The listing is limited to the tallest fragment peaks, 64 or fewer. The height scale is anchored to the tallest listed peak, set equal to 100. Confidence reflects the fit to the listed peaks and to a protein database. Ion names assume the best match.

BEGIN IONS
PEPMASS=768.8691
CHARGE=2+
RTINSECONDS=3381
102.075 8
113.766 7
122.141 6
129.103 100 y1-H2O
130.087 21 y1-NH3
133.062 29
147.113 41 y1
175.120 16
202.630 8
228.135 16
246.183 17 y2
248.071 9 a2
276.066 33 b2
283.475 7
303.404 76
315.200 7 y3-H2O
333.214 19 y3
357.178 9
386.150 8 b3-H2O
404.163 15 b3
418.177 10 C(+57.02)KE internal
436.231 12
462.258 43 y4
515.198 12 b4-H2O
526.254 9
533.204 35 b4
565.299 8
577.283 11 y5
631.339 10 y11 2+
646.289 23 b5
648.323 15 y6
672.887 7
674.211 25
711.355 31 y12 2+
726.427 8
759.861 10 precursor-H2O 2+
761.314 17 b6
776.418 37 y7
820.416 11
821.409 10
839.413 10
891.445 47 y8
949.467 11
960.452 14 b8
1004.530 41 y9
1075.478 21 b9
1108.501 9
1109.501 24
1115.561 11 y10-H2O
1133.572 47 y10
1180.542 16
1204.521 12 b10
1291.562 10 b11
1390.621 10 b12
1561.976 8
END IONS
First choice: DC(+57.02)KELDKADESVK (prob. 99%)
Elemental formula: C62H105N17O26S | Precursor mass error: +6.4 ppm | Matched intensity: 68% | Bond coverage: 12 of 12 | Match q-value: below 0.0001 | Protein: Small ribosomal subunit protein uS15m (bonsai, Q8WTC1) | Protein positions: 63-75 | Protein's organism: Drosophila melanogaster | Observed mass: 1535.724 Da | Order not fixed by the main ion series: none

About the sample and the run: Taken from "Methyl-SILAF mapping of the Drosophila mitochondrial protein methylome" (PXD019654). The sample originates from Drosophila melanogaster. Cleaved with trypsin. The technique used to fragment the peptides was HCD.